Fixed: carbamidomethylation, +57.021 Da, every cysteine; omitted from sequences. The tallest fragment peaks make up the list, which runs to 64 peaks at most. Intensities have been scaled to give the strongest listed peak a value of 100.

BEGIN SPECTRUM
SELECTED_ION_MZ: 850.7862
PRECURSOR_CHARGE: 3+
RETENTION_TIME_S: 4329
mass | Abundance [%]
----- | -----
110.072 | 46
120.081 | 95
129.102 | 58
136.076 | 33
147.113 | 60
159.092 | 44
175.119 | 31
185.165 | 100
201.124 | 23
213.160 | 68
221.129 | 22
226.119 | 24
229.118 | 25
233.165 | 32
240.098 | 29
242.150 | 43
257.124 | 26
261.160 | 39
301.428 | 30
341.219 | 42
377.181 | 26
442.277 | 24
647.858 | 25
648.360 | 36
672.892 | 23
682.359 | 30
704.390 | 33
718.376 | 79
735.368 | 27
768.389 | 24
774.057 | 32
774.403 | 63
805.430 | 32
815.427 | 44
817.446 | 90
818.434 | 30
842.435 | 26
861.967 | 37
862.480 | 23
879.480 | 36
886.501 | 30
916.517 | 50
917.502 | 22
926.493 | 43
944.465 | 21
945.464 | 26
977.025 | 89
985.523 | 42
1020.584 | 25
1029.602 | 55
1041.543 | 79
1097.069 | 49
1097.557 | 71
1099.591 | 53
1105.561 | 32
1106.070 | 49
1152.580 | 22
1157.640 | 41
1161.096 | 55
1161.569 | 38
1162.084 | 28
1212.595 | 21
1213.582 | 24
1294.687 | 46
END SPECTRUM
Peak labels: {"y1 +K": 147.113, "y7": 718.376, "y8 +V": 817.446, "y9 +V": 916.517, "y10 +L": 1029.602, "y11 +Q": 1157.640, "y12 +H": 1294.687, "y12^2": 647.858, "y13^2 +I": 704.390, "y15^2 +DS": 805.430, "y16^2 +I": 861.967, "y17^2 +E": 926.493, "y18^2 +T": 977.025, "y19^2 +E": 1041.543, "y20^2 +Q": 1105.561, "b2 +VL": 213.160, "b3 +Q": 341.219, "y1-H2O": 129.102, "y17-H2O^2": 917.502, "y20-NH3^2": 1097.069, "y21-NH3^2": 1161.096, "a2": 185.165, "internal SI": 201.124, "internal ID": 229.118, "internal LQ": 242.150, "internal QQ": 257.124, "imm(H)": 110.072, "y12^2 M+1": 648.360, "y20^2 M+1": 1106.070}
Best match: VLQQETEIDSIHQLVVGATENVK
Probability correct: 0.99
Modified residues: none
Molecular formula: C110H184N30O39
Mass error: +1.2 ppm
Matched intensity: 55%
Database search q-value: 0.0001
Source protein: Syntaxin-18 (stx18, Q4VBI7)
Protein positions: 253-275
Organism: Danio rerio
Stretches of unproven order: V1-L2, D9-S10, G17-V22

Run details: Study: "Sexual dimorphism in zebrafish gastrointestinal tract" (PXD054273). The origin of the sample is Danio rerio. The peptides result from digestion with trypsin. Data were collected with HCD fragmentation on Q Exactive HF.